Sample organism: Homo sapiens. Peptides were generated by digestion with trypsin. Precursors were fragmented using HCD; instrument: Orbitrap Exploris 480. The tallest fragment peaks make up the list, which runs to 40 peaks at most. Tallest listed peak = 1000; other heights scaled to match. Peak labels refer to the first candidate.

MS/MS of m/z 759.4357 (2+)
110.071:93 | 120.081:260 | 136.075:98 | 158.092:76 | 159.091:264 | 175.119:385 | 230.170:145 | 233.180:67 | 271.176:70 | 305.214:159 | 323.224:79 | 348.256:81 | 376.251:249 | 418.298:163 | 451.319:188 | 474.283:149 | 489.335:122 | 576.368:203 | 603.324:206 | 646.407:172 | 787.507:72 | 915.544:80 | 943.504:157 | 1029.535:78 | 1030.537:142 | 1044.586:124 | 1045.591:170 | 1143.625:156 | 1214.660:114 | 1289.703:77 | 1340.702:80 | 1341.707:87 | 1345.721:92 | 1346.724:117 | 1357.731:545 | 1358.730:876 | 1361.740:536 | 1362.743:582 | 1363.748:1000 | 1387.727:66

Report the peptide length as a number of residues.
It has 10 residues.

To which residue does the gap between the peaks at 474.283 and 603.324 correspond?
That is a gap of 129.041, so it matches glutamate (E) (residue mass 129.043).

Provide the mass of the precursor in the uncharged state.
Multiplying (m/z − 1.00728) by 2 gives a neutral mass of 1516.857 Da.

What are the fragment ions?
175.119 (y1 +R); 474.283 (y3 +WL); 603.324 (y4 +E); 1029.535 (y8); 376.251 (b1 +(tmtpro)-A); 489.335 (b2 +L); 576.368 (b3 +S); 915.544 (b6 +PLE); 1044.586 (b7 +E); 158.092 (y1-17); 271.176 (y2-17); 348.256 (a1); 159.091 (imm. W); 305.214 (intact tag)

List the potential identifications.
(tmtpro)-ALSPLEEWLR [near certain, 99%]

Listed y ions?
y1, y3, y4 and y8.

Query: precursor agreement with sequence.
Calculated m/z 759.4360 implies an error of -0.4 ppm.